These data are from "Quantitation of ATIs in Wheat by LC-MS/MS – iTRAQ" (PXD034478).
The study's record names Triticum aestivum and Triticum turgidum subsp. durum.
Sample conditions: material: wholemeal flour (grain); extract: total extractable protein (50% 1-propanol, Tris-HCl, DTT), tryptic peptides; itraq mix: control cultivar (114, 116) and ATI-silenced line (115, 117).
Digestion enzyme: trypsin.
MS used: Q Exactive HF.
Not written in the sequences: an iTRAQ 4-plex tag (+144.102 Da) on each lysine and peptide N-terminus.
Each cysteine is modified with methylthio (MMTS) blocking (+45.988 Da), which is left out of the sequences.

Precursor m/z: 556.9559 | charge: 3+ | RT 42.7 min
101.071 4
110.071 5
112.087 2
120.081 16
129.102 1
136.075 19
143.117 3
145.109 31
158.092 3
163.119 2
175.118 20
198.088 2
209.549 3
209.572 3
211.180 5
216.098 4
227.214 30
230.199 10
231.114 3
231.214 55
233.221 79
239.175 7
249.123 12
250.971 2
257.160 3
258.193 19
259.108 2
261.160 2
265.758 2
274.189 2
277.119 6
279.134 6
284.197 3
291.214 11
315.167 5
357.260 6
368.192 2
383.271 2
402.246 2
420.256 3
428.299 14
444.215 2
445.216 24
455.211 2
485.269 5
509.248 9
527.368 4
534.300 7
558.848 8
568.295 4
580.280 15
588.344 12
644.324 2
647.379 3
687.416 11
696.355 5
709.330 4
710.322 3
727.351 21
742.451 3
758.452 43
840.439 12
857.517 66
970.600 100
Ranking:
  M[Oxidation]YLQYYINEK (90%)
Modified residues: oxidation on M1; Bonds covered: 7 of 9; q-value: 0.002; Source protein: Nucleolar protein 10 (TRITD_6Bv1G133080, A0A9R0YPF2); Taxon: Triticum turgidum; Measured neutral mass: 1667.846 Da; Residues whose order the peaks leave open: M1-Y2
Annotation: Imm-Q 101.071, Imm-Y 136.075, tag ion 145.109, y1-NH3 274.189, y1 291.214, y2-H2O 402.246, y2 420.256, b2 455.211, y3 534.300, b3 568.295, y4 647.379, b4 696.355
Likely co-fragmented peptide: LVAVSQVVR/2 at m/z 557.86, with y1 175.118, b2 357.260, b3 428.299, b4 527.368, y5 588.344, y6 687.416, y7 758.452, y8 857.517